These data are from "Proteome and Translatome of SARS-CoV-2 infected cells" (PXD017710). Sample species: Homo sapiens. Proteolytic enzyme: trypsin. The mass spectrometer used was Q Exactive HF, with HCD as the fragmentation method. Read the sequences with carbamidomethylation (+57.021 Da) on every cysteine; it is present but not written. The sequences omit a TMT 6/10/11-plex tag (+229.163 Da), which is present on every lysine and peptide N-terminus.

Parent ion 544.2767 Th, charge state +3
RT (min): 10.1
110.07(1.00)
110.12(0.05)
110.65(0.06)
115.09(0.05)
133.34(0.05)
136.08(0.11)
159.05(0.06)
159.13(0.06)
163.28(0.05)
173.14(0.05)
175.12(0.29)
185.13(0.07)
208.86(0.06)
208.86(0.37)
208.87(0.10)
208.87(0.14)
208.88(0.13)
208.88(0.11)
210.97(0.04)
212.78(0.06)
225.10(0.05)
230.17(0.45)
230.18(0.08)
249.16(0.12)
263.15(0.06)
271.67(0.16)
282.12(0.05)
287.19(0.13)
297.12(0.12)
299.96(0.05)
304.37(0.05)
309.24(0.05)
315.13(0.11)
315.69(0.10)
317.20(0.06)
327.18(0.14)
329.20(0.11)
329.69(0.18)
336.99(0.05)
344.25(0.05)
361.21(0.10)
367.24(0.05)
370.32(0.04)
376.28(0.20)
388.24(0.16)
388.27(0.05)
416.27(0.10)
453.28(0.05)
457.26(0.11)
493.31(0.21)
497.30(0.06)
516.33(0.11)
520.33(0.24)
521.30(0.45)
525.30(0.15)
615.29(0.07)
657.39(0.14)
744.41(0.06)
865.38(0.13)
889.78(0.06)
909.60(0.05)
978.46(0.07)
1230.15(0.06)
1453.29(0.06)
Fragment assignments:
110.07 imm. H
136.08 imm. Y
175.12 y1
230.17 whole tag
263.15 b3(2+)
287.19 b1
327.18 b4(2+)
388.24 b2
497.30 a3
525.30 b3
615.29 y5
865.38 y7
978.46 y8
Candidate: GTHQLYSTSHDR
Estimated probability: 99%
Calculated mass: 1629.8062 Da
Intensity explained: 36%
Source protein: U3 small nucleolar RNA-interacting protein 2 (RRP9, O43818)
Location: 252-263
Taxon: Homo sapiens
Order taken from the database: Y6-S7, T8-D11